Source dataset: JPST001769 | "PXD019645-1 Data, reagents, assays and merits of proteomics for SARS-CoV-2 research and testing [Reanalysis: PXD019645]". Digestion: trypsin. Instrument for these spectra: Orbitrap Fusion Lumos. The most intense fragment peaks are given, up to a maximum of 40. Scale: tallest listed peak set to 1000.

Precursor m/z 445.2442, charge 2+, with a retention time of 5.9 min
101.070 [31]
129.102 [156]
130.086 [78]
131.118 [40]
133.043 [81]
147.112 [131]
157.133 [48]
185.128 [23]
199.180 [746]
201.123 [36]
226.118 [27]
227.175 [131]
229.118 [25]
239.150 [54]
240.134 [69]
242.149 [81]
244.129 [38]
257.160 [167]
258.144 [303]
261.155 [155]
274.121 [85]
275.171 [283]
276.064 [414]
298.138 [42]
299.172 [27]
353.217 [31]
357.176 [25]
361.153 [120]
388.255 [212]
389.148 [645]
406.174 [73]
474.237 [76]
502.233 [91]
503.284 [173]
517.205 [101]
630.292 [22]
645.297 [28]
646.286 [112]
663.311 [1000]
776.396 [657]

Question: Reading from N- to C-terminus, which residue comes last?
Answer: Lysine (K).

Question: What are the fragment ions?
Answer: 147.112 (y1 +K); 275.171 (y2 +Q); 388.255 (y3 +I); 503.284 (y4 +D); 663.311 (y5 +C[Carbamidomethyl]); 776.396 (y6 +L); 227.175 (b2 +IL); 502.233 (b4 +C[Carbamidomethyl]D); 129.102 (y1-H2O); 130.086 (y1-NH3); 257.160 (y2-H2O); 258.144 (y2-NH3); 645.297 (y5-H2O); 646.286 (y5-NH3); 199.180 (a2); 474.237 (a4); 201.123 (internal DI-CO); 229.118 (internal DI); 242.149 (internal IQ); 274.121 (internal LC[Carbamidomethyl]); 276.064 (internal C[Carbamidomethyl]D); 357.176 (internal DIQ); 389.148 (internal LC[Carbamidomethyl]D); 517.205 (internal C[Carbamidomethyl]DIQ); 101.070 (imm Q); 133.043 (imm C(cam))

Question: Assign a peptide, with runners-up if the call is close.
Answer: ILC[Carbamidomethyl]DIQK
Certainty: 99%

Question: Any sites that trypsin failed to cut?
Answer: No missed cleavages.